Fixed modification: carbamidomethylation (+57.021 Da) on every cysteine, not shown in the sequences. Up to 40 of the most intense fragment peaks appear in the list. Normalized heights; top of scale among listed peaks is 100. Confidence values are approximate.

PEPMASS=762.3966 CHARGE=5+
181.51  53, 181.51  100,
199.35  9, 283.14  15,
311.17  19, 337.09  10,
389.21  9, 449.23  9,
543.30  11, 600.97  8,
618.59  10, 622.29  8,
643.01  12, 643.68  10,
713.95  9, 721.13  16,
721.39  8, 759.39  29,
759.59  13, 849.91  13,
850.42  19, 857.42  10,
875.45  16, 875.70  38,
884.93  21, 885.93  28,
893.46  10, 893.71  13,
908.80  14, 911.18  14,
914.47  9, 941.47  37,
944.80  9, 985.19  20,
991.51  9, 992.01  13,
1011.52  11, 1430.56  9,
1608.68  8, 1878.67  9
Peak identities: int(APN) at 283.14, b3+ at 311.17, b8++ at 389.21, b19+++ at 643.01, y6+ at 857.42, y14++ at 884.93, y23+++ at 908.80, b18++ at 914.47, y15++ at 941.47
Proposed peptide: (pyro)-QKAPNAIAGLHASWVGDKVLAMARPWQAYVEQYR (prob. 60%)
Observed mass: 3806.947 Da

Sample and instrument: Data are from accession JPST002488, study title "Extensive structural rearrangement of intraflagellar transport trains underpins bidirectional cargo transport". Species of origin: Chlamydomonas reinhardtii. Sample details: strain: CC-4422 (dhc1b-3, mt+); genotype: dhc1b-3 temperature-sensitive dynein-2 heavy chain mutant; material: cilia; treatment: 34 °C for 10 hours, in situ DSSO cross-linking; medium: Tris-acetate-phosphate (TAP); extract: DSSO cross-linked peptides, size exclusion chromatography fraction; fraction: SEC A4. Proteins were digested with trypsin. The mass spectrometer used for acquisition was Orbitrap Eclipse.